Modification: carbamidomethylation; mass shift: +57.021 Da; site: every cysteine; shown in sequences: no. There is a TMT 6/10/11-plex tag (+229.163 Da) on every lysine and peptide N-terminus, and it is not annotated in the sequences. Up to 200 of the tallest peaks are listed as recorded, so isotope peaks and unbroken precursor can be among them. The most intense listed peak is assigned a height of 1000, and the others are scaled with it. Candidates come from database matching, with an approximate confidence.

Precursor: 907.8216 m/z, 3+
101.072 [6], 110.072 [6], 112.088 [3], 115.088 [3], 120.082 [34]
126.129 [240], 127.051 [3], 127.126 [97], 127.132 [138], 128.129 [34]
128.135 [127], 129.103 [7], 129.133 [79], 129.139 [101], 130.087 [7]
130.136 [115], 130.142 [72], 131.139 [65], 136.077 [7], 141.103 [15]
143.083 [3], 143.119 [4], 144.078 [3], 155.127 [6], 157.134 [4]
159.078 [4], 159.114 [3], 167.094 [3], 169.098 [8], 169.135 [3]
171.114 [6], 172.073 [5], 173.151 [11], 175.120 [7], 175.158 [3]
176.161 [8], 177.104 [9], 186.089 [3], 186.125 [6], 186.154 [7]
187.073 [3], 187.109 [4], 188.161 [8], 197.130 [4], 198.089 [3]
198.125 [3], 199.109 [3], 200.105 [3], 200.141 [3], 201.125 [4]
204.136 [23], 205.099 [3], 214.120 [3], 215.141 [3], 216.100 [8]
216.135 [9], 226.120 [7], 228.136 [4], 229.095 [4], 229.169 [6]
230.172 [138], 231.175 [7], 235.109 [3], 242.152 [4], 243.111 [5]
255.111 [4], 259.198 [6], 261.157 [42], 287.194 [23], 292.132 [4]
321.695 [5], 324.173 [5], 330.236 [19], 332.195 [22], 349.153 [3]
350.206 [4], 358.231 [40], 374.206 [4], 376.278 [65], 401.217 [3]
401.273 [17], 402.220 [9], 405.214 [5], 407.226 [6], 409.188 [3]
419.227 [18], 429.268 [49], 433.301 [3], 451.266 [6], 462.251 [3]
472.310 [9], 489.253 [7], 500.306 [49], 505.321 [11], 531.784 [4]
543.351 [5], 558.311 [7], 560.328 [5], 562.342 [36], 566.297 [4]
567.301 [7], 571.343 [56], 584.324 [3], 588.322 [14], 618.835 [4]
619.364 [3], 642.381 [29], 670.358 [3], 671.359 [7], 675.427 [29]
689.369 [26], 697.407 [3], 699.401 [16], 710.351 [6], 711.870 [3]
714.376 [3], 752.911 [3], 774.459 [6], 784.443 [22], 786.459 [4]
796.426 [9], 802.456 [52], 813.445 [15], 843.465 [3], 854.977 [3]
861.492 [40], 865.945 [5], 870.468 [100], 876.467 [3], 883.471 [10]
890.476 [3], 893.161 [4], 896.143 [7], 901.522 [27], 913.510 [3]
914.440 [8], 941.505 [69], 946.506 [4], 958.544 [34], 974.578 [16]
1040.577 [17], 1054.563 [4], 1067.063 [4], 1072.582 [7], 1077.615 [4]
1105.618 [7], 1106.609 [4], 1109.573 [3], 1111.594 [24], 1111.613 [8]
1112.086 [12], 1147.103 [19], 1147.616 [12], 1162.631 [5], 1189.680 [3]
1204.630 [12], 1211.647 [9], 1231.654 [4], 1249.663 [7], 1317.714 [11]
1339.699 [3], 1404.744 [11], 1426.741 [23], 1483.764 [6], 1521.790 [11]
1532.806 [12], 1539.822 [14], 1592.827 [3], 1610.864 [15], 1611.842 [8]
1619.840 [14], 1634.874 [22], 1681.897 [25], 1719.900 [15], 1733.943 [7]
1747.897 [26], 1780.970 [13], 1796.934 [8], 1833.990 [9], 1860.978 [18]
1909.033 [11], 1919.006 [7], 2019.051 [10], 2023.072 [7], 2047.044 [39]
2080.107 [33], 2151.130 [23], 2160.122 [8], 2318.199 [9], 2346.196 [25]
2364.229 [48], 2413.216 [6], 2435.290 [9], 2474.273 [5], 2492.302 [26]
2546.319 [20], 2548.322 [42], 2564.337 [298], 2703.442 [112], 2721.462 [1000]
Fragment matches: none
What it could be: no peptide assigned

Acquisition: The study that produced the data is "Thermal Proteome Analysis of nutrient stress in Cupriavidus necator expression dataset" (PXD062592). The specimen is from Cupriavidus necator H16. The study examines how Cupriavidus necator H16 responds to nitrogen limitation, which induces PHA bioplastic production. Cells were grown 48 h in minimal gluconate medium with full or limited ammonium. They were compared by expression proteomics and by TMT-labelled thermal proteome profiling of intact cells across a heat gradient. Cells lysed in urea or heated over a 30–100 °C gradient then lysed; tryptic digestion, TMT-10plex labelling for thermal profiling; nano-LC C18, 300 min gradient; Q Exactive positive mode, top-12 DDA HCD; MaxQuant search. The sample: strain: H16; material: cells. enzyme=trypsin. Tandem mass spectra were obtained on Q Exactive. Processing: isotope clusters collapsed and converted to charge 1; other peaks left as measured.